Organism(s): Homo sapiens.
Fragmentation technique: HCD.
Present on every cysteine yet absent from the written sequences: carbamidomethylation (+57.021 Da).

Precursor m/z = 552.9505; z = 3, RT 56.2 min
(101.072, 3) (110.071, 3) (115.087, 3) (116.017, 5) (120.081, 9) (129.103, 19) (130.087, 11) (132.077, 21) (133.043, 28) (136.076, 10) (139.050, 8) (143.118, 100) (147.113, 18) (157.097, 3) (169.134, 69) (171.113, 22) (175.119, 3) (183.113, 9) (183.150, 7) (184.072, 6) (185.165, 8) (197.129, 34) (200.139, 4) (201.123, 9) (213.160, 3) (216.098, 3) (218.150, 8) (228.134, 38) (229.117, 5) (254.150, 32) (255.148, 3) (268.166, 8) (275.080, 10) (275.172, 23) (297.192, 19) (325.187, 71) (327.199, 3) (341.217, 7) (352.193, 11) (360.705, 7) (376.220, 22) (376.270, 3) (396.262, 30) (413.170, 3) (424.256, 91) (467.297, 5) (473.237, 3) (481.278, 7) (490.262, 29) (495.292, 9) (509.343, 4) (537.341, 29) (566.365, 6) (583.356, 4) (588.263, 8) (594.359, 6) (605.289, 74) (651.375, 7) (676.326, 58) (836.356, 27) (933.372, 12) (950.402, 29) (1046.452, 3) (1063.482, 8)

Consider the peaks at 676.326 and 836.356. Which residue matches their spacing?
Subtraction gives 160.030, which matches the residue mass of cysteine (C) with carbamidomethylation (160.031).

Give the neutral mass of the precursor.
1655.830 Da, obtained as 3 × (m/z − 1.00728).

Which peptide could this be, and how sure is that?
1. GLPVGAVINCADNTGAK (99%)

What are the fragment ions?
m/z 129.103: y1-18
m/z 130.087: y1-17
m/z 133.043: imm. C(cam)
m/z 143.118: a2
m/z 147.113: y1
m/z 157.097: int. VG
m/z 169.134: int. PV-28
m/z 171.113: b2
m/z 185.165: int. VI-28
m/z 197.129: int. PV
m/z 200.139: y2-18
m/z 201.123: y2-17
m/z 213.160: int. VI
m/z 216.098: int. NT
m/z 218.150: y2
m/z 228.134: int. IN
m/z 254.150: int. PVG
m/z 268.166: b3
m/z 275.080: int. NC
m/z 275.172: y3
m/z 325.187: int. PVGA
m/z 341.217: int. GAVI
m/z 376.220: y4
m/z 396.262: a5
m/z 424.256: b5
m/z 467.297: a6
m/z 473.237: y5-17
m/z 490.262: y5
m/z 495.292: b6
m/z 537.341: int. PVGAVI
m/z 566.365: a7
m/z 588.263: y6-17
m/z 594.359: b7
m/z 605.289: y6
m/z 676.326: y7
m/z 836.356: y8
m/z 933.372: y9-17
m/z 950.402: y9
m/z 1046.452: y10-17
m/z 1063.482: y10

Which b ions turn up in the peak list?
b2, b3, b5, b6 and b7.

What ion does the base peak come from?
The signal at m/z 143.118 is annotated a2: the first 2 residues (GL), charge 1+, minus CO.

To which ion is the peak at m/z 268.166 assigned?
The peak at m/z 268.166 is b3: the first 3 residues (GLP), charge 1+.

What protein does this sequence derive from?
Large ribosomal subunit protein uL14 (RPL23, P62829), residues 19 to 35.